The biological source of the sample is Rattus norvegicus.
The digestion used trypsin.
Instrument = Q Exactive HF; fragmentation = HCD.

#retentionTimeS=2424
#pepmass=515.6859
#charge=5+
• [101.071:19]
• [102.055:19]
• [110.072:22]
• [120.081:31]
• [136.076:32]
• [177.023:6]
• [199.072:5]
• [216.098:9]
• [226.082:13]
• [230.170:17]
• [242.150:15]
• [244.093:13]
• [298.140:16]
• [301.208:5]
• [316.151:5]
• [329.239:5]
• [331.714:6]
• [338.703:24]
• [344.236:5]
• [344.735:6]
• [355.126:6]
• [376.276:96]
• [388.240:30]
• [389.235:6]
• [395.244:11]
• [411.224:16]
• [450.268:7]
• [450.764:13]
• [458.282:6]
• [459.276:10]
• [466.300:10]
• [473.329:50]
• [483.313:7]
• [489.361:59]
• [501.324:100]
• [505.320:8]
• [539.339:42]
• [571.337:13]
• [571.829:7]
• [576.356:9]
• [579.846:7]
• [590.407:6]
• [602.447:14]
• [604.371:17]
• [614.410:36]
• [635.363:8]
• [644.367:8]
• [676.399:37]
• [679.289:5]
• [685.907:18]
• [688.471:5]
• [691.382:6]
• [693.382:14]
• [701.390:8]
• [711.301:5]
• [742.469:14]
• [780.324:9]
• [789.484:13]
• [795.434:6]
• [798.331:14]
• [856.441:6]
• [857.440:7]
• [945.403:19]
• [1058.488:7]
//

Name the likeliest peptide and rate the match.
[TMT6plex]-ASLLQNESTNEQLQIHYK[TMT6plex]
Confidence: firm
Not ruled out: none found

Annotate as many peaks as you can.
376.276 -> y1, 539.339 -> y2, 676.399 -> y3, 338.703 -> y3^2, 789.484 -> y4, 395.244 -> y4^2, 459.276 -> y5^2, 579.846 -> y7^2, 644.367 -> y8^2, 701.390 -> y9^2, 795.434 -> y11^2, 301.208 -> b1, 388.240 -> b2, 501.324 -> b3, 614.410 -> b4, 742.469 -> b5, 450.764 -> y5-17^2, 571.337 -> y7-17^2, 635.363 -> y8-18^2, 483.313 -> b3-18, 473.329 -> a3, 216.098 -> internal TN, 226.082 -> internal NE-18, 242.150 -> internal LQ, 244.093 -> internal NE, 101.071 -> Imm-Q, 102.055 -> Imm-E, 110.072 -> Imm-H, 136.076 -> Imm-Y, 230.170 -> whole tag

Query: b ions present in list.
b1, b2, b3, b4 and b5.

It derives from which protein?
COP9 signalosome complex subunit 4 (Cops4, Q68FS2), residues 171 to 188.

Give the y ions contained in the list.
y1, y2, y3, y4, y5, y7, y8, y9 and y11.